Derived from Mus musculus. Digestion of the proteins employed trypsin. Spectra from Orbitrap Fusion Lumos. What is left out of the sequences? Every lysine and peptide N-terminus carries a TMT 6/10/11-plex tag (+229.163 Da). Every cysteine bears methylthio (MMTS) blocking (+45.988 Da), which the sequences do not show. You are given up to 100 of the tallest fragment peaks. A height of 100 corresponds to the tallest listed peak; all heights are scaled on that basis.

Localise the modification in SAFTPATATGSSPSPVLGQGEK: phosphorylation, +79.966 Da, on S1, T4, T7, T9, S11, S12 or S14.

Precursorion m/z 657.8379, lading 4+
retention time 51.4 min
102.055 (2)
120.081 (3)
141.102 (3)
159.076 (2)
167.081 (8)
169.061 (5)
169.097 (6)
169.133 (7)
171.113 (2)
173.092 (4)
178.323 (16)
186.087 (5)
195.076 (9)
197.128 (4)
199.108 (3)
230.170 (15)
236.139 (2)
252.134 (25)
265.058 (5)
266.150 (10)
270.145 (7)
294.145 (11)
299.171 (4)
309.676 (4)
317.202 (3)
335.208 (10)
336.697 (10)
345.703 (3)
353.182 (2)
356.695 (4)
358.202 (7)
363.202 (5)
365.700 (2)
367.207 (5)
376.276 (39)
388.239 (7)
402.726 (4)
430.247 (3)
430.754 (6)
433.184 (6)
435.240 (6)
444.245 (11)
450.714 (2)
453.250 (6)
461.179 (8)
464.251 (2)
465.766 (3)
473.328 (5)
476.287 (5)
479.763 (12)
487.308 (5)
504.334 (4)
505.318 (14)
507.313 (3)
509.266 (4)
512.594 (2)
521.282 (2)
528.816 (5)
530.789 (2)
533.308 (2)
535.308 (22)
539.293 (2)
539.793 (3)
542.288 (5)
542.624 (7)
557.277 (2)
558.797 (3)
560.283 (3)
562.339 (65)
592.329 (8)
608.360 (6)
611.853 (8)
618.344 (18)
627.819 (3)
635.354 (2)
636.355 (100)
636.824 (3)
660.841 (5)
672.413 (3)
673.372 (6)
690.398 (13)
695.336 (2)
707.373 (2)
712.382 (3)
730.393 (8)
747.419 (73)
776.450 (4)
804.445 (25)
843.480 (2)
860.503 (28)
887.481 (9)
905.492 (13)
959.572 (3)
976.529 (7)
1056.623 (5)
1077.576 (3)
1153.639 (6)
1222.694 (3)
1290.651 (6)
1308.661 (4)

y(10)²⁺ at 660.841 and b(12) at 1308.661: consistent with S14, not with S12. Judged by y(10)²⁺ at 660.841 and b(12) at 1308.661, the fit is to S14 and not to S11. A modification at S14 accounts for y(10)²⁺ at 660.841, b(9) at 1077.576 and b(12) at 1308.661, whereas one at T9 does not. The modification lies on S14, hence SAFTPATATGSSPS[+79.9663]PVLGQGEK.

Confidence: 98%
Peaks accounted for: 102.055 is Imm-E, 120.081 is Imm-F, 141.102 is PA-CO internal, 159.076 is TG internal, 169.097 is PA internal, 169.133 is PV-CO internal, 171.113 is LG internal, 173.092 is AT internal, 186.087 is GQ internal, 197.128 is PV internal, 199.108 is TP internal, 230.170 is whole tag, 252.134 is TPA-H2O internal, 265.058 is PS[+79.9663] internal, 270.145 is TPA internal, 299.171 is LGQ internal, 317.202 is b(1), 336.697 is y(4)-H2O²⁺, 345.703 is y(4)²⁺, 365.700 is y(5)-NH3²⁺, 376.276 is y(1), 388.239 is b(2), 430.754 is y(6)²⁺, 461.179 is PS[+79.9663]PV internal, 487.308 is y(2)-H2O, 505.318 is y(2), 507.313 is a(3), 528.816 is y(8)²⁺, 535.308 is b(3), 562.339 is y(3), 608.360 is a(4), 611.853 is y(10)-H3PO4²⁺, 618.344 is b(4)-H2O, 636.355 is b(4), 660.841 is y(10)²⁺, 673.372 is y(4)-NH3, 690.398 is y(4), 730.393 is y(5)-NH3, 747.419 is y(5), 776.450 is a(6), 804.445 is b(6), 843.480 is y(6)-NH3, 860.503 is y(6), 887.481 is b(7)-H2O, 905.492 is b(7), 959.572 is y(7), 976.529 is b(8), 1056.623 is y(8), 1077.576 is b(9), 1222.694 is y(10)-H3PO4, 1290.651 is b(12)-H2O, 1308.661 is b(12)